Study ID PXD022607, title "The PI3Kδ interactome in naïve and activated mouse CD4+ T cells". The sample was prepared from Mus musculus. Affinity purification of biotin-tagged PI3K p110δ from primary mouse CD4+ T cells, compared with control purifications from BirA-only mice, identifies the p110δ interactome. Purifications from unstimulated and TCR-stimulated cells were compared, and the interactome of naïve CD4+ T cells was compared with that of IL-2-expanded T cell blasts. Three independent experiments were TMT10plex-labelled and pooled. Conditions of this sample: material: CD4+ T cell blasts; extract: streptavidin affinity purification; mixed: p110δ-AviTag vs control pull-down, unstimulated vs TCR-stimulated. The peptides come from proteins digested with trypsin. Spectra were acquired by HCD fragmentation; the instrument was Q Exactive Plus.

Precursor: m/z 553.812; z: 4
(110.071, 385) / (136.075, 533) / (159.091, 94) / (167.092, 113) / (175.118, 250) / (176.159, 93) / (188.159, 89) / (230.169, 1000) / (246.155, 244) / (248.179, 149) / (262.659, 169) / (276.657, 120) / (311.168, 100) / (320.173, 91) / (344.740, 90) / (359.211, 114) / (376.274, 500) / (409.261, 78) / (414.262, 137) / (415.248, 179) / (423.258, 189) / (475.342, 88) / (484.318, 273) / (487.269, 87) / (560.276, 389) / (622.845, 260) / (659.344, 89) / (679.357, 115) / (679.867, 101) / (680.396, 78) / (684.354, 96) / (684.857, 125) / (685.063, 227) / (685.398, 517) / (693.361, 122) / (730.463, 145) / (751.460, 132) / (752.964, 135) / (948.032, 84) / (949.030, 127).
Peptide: [+229.1629]-AADSGERPLATSPPGTVK[+229.1629] - good, 90%
Molecular formula: C90[13C]8H164N24[15N]2O31; Theoretical neutral mass: 2211.2265 Da; Matched intensity: 29%; Bond coverage: 5 of 17; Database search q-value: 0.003; Protein match: Protein Wiz (Wiz, O88286); Residues: 1539-1556; Protein's organism: Mus musculus
Peak identities: 376.274 = y1 +K[+229.1629]; 475.342 = y2 +V; 730.463 = y5 +PGT; 414.262 = y6²⁺ +P; 487.269 = b3 +[+229.1629]-AAD; 693.361 = b12²⁺; 684.354 = b12-H2O²⁺; 230.169 = intact tag; 684.857 = b12-H2O²⁺ isotope